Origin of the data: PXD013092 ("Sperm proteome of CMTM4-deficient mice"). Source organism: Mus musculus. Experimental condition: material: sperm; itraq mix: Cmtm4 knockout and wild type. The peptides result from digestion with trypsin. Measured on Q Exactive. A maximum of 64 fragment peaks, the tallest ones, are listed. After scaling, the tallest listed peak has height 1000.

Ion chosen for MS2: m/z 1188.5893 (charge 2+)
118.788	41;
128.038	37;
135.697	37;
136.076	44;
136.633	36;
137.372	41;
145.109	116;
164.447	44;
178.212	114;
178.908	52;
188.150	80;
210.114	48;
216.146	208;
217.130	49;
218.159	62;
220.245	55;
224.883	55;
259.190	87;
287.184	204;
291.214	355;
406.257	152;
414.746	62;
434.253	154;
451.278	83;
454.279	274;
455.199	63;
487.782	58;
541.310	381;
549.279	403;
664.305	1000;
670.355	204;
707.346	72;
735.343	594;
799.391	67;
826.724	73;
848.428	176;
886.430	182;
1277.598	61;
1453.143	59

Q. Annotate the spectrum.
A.
imm(Y) 136.076
cleaved tag 145.109
a1 188.150
b1 216.146
a2 259.190
b2 287.184
y1 291.214
a3 406.257
b3 434.253
y2 454.279
y3 541.310
b4 549.279
b5 664.305
y4 670.355
a6 707.346
b6 735.343
y5 799.391
b7 848.428
y6 886.430

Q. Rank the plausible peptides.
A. (+144.10)-AAFDDAIAELDTLSEESYK(+144.10), 99%

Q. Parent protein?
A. 14-3-3 protein epsilon (Ywhae, P62259), residues 197 to 215.

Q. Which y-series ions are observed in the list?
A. y1, y2, y3, y4, y5 and y6.

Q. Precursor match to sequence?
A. The m/z should be 1188.5885 in theory, so the error is +0.7 ppm.

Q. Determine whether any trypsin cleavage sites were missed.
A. Zero.